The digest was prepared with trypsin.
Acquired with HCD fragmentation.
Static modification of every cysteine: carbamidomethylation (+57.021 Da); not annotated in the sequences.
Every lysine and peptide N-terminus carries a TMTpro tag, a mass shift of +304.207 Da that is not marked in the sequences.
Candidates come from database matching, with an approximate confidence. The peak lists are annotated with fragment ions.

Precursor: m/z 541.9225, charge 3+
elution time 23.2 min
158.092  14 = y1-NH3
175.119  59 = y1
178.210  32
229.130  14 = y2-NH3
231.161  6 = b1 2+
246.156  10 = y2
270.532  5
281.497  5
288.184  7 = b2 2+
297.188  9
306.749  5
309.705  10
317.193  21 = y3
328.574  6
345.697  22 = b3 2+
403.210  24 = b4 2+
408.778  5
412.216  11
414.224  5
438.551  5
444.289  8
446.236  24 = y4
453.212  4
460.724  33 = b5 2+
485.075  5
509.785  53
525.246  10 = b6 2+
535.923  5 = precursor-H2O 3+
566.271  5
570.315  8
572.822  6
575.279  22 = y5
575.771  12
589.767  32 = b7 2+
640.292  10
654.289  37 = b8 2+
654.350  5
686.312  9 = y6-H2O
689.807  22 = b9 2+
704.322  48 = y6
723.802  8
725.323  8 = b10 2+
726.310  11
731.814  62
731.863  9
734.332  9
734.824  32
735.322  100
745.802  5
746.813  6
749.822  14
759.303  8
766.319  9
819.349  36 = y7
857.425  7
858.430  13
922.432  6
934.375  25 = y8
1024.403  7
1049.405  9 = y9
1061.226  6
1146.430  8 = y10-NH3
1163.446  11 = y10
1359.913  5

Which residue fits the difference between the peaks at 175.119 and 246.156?
gap=71.037; residue=alanine (A); residue mass=71.037

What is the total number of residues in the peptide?
Residue count: 11.

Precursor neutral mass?
M = (m/z − 1.00728) × 3 = 1622.746 Da.

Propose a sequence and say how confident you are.
RNDDDEEEAAR
Assignment confidence: 99%
Alternatives: none found

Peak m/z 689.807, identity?
The annotation at m/z 689.807 is b9 2+, which stands for the first 9 residues (RNDDDEEEA), charge 2+.

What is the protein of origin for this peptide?
Caldesmon 1 (Cald1, E9QA15), residues 29 to 39.

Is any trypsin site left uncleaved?
1; cleavage was missed after R1.

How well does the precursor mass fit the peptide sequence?
Expected m/z 541.9225; deviation 0.0 ppm.